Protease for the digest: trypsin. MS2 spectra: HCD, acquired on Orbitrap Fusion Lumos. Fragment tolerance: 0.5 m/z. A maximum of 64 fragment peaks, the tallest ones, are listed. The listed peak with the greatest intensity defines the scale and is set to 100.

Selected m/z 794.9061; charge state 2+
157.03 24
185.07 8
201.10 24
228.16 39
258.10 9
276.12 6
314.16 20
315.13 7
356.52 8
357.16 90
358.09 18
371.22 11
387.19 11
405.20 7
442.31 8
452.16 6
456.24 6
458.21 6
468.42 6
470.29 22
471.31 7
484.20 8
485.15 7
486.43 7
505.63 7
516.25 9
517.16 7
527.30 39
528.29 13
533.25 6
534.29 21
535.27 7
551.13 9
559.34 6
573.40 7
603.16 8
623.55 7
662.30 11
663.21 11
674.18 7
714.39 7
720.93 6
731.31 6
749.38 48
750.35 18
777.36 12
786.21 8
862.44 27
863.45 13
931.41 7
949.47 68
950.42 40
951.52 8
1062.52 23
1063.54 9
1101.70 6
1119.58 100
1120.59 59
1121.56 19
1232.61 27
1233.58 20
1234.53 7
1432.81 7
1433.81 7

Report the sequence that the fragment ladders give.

The precursor ion (m/z 794.9061, charge 2+) has a neutral mass of 1587.798 Da.

Starting from water plus a proton (19.018), the y series reads from the C-terminus:
y2 276.12: +257.10 = a gap (could be A + W, or E + K/Q, or R + T, in either order)
y3 405.20: +129.08 = E
y4 534.29: +129.09 = E
y5 662.30: +128.01 = K/Q
y6 749.38: +87.08 = S
y7 862.44: +113.06 = L/I
y8 949.47: +87.03 = S
y9 1062.52: +113.05 = L/I
y10 1119.58: +57.06 = G
y11 1232.61: +113.03 = L/I
y13 1432.81: +200.20 = a gap (could be A + E, or C + P, or L/I + S, or T + V, in either order)
Last y -> MH+ (whole peptide): 155.99 = a gap (could be R, or G + V, in either order)

Series: b; read from: N-terminus; start: a proton (1.007):
b? 157.03: +156.02 = a gap (could be R, or G + V, in either order)
b? 228.16: +71.13 = A
b? 357.16: +129.00 = E
b? 470.29: +113.13 = L/I
b? 527.30: +57.01 = G

Partial sequence: <gap 156.02>AELGLSLS(K/Q)EE<gap 257.10>. Each L may be isoleucine.

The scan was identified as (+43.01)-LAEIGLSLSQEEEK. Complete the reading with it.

Gap 156.02 -> (+43.01)-L (156.090)
Gap 257.10 -> EK (257.138)
The peptide's calculated mass is 1587.799 Da.

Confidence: fairly high
Fragment assignments: b1 157.03 | b2 228.16 | y2-H2O 258.10 | y2 276.12 | b3 357.16 | b3 iso1 358.09 | y3-H2O 387.19 | y3 405.20 | a4 442.31 | b4-H2O 452.16 | b4 470.29 | b4 iso1 471.31 | y4-H2O 516.25 | b5 527.30 | b5 iso1 528.29 | y4 534.29 | y4 iso1 535.27 | y5 662.30 | y6-H2O 731.31 | y6 749.38 | y6 iso1 750.35 | parent-H2O²⁺ 786.21 | y7 862.44 | y7 iso1 863.45 | y8-H2O 931.41 | y8 949.47 | y8 iso1 950.42 | y9 1062.52 | y9 iso1 1063.54 | y10-H2O 1101.70 | y10 1119.58 | y10 iso1 1120.59 | y11 1232.61 | y11 iso1 1233.58 | y13 1432.81 | y13 iso1 1433.81